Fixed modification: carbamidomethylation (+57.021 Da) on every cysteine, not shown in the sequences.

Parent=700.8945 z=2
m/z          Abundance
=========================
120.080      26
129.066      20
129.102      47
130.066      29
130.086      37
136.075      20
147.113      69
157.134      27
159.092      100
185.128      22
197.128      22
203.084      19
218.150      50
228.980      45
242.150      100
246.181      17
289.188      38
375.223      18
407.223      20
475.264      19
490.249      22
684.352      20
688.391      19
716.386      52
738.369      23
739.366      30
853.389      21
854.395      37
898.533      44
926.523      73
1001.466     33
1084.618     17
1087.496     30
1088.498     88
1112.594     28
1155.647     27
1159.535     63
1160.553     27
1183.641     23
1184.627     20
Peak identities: 159.092: immonium W | 926.523: b7 | 147.113: y1 | 716.386: b5 | 218.150: y2 | 129.102: y1-H2O | 898.533: a7 | 289.188: y3 | 130.086: y1-NH3 | 1112.594: b8 | 1155.647: a9 | 1183.641: b9 | 136.075: immonium Y | 407.223: b6 2+ | 688.391: a5 | 475.264: y4
Proposed sequence: RIPYWPIWAAK
P(correct): 0.99
Chemical formula: C71H101N17O13
Calculated mass: 1399.7765 Da
Precursor error: -1.4 ppm
Matched intensity: 46%
Residues the ladder does not order: R1-W5

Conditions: Sample details: organism: Metallosphaera javensis; material: whole cells; treatment: none (host monoculture). Protease: trypsin. Spectra were acquired by HCD fragmentation; the instrument was Orbitrap Exploris 480.